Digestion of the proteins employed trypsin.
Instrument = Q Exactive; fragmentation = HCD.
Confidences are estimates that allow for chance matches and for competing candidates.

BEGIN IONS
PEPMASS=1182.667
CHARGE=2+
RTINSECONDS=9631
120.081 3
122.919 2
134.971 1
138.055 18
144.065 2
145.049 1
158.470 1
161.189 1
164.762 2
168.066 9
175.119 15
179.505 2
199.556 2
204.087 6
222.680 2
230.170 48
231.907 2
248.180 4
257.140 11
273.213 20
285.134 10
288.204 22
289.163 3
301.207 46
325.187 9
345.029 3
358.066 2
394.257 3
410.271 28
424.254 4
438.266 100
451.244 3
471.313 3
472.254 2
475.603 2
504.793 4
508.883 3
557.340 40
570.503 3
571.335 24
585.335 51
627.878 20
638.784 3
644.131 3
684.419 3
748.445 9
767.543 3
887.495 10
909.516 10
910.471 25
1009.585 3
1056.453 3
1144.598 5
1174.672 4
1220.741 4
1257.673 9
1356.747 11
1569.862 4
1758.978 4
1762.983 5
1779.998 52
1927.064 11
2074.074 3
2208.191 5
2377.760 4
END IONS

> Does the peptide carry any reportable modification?
Yes, record a TMT 6/10/11-plex tag on the N-terminus.

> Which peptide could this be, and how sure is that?
(tmt)-AHFPINVVIQENGSLVEIR (99%)

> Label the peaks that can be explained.
y1 (175.12) | y2 (288.20) | y8 (887.50) | y10 (1144.60) | y11 (1257.67) | y12 (1356.75) | y14 (1569.86) | y16 (1780.00) | y17 (1927.06) | b1 (301.21) | b2 (438.27) | b3 (585.34) | b6 (909.52) | b9 (1220.74) | y16-NH3 (1762.98) | a1 (273.21) | a2 (410.27) | a3 (557.34) | internal-HF-CO (257.14) | internal-HF (285.13) | internal-PIN (325.19) | internal-PINV (424.25) | internal-FPIN (472.25) | Imm-F (120.08) | cleaved tag (230.17)

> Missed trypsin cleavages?
No.